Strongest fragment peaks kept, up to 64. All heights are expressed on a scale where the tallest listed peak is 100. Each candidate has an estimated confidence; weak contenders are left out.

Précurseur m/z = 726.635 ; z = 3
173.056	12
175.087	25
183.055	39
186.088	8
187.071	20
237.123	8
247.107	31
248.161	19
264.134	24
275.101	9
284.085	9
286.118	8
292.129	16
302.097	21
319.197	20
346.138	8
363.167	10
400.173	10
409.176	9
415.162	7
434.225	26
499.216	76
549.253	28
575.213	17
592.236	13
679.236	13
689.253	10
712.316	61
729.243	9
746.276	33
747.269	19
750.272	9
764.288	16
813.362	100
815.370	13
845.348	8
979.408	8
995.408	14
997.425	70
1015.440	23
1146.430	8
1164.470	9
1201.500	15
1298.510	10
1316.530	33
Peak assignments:
248.161	y2
319.197	y3
434.225	y4
549.253	y5
712.316	y6
813.362	y7
1015.440	y8
1201.500	y10
1316.530	y11
292.129	b2
363.167	b3
592.236	b5
997.425	y8-H2O
499.216	y8-H2O^2
1298.510	y11-H2O
275.101	b2-NH3
346.138	b3-NH3
575.213	b5-NH3
689.253	b6-NH3
746.276	b7-NH3
845.348	b8-NH3
1146.430	b11-NH3
264.134	a2
173.056	internal DG
186.088	internal AN
187.071	internal GE
302.097	internal DGE
Likeliest peptide: QYANDNGVDGEW[Oxidation]TYDDATK
How sure: 0.90
Not ruled out: none
Calculated monoisotopic mass: 2176.8821 Da; Matched intensity: 73%; Backbone bonds with an ion: 12 of 18; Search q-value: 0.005; From protein: Immunoglobulin G-binding protein G (spg, P06654); Residues: 258-276; Precursor neutral mass: 2176.883 Da; Stretches of unproven order: Q1-Y2, N4-D5, N6-V8, G10-E11, T18-K19

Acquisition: Species sampled: Mus musculus. Conditions of this sample: material: brain. The peptides result from digestion with trypsin. Source instrument: Q Exactive.